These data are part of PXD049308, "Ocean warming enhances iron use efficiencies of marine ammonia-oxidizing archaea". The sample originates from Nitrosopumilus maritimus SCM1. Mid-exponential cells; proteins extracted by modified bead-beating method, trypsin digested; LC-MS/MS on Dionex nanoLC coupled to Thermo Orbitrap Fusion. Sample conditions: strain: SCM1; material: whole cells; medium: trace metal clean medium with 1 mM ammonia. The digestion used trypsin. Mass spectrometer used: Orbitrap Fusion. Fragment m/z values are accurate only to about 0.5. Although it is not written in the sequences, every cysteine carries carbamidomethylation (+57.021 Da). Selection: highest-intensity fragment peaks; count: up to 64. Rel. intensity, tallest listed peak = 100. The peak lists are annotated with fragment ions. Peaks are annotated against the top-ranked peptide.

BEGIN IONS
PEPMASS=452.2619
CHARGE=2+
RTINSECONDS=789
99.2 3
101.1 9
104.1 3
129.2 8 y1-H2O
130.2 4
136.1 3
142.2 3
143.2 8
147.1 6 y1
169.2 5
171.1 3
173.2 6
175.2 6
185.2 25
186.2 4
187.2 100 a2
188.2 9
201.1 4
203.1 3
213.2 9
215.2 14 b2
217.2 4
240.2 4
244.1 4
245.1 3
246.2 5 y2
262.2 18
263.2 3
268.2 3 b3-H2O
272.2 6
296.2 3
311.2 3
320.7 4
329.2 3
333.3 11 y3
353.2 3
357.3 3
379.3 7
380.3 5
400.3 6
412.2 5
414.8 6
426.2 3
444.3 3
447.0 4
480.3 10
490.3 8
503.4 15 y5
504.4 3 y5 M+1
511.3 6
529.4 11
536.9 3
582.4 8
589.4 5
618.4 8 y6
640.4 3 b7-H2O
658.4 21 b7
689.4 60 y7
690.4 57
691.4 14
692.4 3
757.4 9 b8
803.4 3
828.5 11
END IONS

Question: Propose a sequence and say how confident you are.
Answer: TIADGISVK 99%

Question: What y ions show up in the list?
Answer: y1, y2, y3, y5, y6 and y7.

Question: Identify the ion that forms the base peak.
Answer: What appears at m/z 187.2 is a2, namely the first 2 residues (TI), charge 1+, minus CO.

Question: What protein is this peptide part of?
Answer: threonine ammonia-lyase (Nmar_0848, A9A5N3), residues 227 to 235.

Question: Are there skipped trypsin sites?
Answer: No.